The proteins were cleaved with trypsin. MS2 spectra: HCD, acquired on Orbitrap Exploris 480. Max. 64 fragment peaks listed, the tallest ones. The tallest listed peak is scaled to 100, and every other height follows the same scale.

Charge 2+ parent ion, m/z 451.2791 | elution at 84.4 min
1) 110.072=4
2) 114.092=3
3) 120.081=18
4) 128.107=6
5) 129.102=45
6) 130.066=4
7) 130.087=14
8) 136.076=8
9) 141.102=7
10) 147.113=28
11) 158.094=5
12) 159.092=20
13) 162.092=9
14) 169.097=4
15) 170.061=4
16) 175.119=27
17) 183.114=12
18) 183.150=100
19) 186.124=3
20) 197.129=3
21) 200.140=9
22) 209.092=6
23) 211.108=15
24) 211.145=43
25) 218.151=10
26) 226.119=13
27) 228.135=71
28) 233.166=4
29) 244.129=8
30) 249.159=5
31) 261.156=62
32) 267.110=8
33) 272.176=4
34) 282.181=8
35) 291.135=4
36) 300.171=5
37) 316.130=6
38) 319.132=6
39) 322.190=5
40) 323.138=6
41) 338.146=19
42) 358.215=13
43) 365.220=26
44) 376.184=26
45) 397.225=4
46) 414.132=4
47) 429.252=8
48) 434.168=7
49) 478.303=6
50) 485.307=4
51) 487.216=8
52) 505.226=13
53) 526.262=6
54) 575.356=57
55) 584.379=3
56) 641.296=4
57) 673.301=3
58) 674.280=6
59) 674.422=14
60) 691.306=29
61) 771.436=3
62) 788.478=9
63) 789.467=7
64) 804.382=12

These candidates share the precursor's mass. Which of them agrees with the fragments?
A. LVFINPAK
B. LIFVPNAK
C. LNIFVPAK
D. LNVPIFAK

D - LNVPIFAK. Matched fragment ions of the b and y series: 4 for A, 4 for B, 5 for C and 7 for D.

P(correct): 99%
Ions assigned:
y1: 147.113
y2: 218.151
y3: 365.220
y4: 478.303
y5: 575.356
y6: 674.422
b2: 228.135
y1-H2O: 129.102
y1-NH3: 130.087
y7-NH3: 771.436
b2-NH3: 211.108
a2: 200.140
internal PIF: 358.215
internal PIFA: 429.252
imm F: 120.081